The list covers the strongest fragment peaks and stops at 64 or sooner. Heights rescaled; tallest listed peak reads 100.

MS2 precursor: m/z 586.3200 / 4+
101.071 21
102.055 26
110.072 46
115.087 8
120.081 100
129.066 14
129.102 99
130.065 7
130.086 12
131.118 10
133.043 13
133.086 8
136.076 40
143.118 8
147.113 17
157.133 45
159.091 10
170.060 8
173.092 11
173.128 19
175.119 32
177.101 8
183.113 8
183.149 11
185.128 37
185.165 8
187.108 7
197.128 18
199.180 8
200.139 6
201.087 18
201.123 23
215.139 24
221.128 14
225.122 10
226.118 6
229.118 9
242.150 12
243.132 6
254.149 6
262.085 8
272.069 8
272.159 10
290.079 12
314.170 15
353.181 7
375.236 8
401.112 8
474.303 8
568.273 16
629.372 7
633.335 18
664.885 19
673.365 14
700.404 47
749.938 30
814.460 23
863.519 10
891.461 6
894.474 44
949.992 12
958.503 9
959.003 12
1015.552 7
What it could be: {"LAELQC[+57.0215]EVAALREEQKVLSR": "very high"}
Chemical formula: C99H172N30O33S
Error: +3.6 ppm
Bonds covered: 12 of 19
Interpreted peaks: y1 175.119, y3 375.236, y4 474.303, y10^2 629.372, y11^2 664.885, y12^2 700.404, y13^2 749.938, y14^2 814.460, y15^2 894.474, y16^2 958.503, b2 185.128, b3 314.170, y16-17^2 949.992, a2 157.133, VAA internal 242.150, immonium Q 101.071, immonium E 102.055, immonium C(cam) 133.043, y16^2 isotope 959.003

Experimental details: Sample organism: Homo sapiens. The sample: material: peripheral blood mononuclear cells; treatment: untreated control; extract: nuclear proteins; method: Q Exactive LC-MS/MS. Protein cleavage by trypsin. Fragmentation used: HCD.